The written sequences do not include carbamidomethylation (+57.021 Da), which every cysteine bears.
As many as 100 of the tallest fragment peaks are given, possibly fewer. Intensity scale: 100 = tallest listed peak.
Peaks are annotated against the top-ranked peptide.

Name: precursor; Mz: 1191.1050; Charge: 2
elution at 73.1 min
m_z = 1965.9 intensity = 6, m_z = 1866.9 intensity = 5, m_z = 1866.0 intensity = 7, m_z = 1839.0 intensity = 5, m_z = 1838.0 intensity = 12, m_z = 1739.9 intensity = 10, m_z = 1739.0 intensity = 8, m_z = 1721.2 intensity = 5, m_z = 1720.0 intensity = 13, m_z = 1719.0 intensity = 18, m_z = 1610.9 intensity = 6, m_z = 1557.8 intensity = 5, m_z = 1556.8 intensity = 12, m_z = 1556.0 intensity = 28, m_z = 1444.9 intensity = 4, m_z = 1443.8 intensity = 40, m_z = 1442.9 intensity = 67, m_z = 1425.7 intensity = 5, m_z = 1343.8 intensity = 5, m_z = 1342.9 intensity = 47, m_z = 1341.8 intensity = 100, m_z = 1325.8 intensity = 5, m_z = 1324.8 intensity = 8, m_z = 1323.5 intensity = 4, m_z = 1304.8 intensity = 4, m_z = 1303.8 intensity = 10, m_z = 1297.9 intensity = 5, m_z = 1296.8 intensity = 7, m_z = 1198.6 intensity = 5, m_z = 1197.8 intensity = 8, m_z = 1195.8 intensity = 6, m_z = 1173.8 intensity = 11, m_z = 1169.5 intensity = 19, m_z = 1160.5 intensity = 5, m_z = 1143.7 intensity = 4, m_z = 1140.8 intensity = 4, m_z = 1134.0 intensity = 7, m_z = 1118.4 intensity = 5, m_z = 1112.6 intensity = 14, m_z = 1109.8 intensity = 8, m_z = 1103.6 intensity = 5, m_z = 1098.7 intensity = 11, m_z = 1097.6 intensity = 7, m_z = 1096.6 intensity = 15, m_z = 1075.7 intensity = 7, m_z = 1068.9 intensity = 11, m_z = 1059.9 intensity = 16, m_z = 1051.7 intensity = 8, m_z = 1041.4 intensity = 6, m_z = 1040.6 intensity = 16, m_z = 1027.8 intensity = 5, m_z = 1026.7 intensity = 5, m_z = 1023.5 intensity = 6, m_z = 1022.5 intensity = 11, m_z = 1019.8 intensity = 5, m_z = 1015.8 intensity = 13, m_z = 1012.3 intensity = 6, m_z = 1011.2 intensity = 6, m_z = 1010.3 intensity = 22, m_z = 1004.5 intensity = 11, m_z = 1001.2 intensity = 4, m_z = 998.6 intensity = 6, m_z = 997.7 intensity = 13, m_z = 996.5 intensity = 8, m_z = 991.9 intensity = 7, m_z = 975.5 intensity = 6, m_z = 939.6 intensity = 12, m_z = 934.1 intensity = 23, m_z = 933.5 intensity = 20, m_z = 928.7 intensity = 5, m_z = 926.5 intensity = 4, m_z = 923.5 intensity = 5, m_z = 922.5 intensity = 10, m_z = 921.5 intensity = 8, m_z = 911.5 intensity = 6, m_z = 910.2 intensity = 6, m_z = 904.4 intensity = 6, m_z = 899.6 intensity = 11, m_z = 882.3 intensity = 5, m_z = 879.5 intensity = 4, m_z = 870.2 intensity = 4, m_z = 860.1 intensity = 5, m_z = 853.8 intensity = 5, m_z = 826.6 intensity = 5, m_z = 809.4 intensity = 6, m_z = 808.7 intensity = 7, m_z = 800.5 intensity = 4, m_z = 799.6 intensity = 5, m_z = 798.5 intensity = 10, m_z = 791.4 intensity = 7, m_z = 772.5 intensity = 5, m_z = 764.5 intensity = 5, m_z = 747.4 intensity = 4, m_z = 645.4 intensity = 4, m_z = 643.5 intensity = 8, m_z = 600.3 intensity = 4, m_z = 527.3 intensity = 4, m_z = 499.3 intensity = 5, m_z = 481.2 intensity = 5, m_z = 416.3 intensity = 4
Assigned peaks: 416.3 (y4), 643.5 (y6), 772.5 (y7), 1015.8 (y9), 1143.7 (y10), 1341.8 (y12), 1442.9 (y13), 1556.0 (y14), 1719.0 (y15), 860.1 (y15(2+)), 1866.0 (y16), 933.5 (y16(2+)), 1026.7 (y18(2+)), 1140.8 (y21(2+)), 939.6 (b9), 1040.6 (b10), 1739.0 (b16), 1838.0 (b17), 1965.9 (b18), 1068.9 (b20(2+)), 997.7 (y9-H2O), 1324.8 (y12-NH3), 499.3 (b6-NH3), 645.4 (b7-H2O), 809.4 (b8-NH3), 921.5 (b9-H2O), 922.5 (b9-NH3), 1022.5 (b10-H2O), 798.5 (a8), 911.5 (a9), 923.5 (b9-NH3 M+1), 1041.4 (b10 M+1), 1325.8 (y12-NH3 M+1), 1342.9 (y12 M+1), 1443.8 (y13 M+1), 1556.8 (y14 M+1), 1720.0 (y15 M+1), 1739.9 (b16 M+1), 1839.0 (b17 M+1), 1866.9 (y16 M+1)
Peptide call: TGGNADFYITPTKNEEVQAVVK [0.99]
Precursor error: +1.8 ppm
Share of listed intensity explained: 57%
Cleavages seen: 14 of 21
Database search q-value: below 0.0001
Source protein: UDP-N-acetylenolpyruvoylglucosamine reductase (murB, A6QF47)
Position in protein: 33-54
Residues whose order the peaks leave open: G2-N4, A5-D6, P11-T12, N14-E15, A19-V20, V21-K22

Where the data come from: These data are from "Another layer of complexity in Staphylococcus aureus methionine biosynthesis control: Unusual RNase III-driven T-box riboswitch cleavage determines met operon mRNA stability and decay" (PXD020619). Species of origin: Staphylococcus aureus subsp. aureus str. Newman. Sample details: strain: Newman; material: cells; medium: chemically defined medium without methionine; treatment: methionine addition after methionine deprivation; dose: 10 mM methionine; time: 240 min after methionine addition; method: Orbitrap Elite, label-free. Proteins were digested with trypsin. Fragmentation = CID. MS2 resolution: low (0.5 m/z tolerance).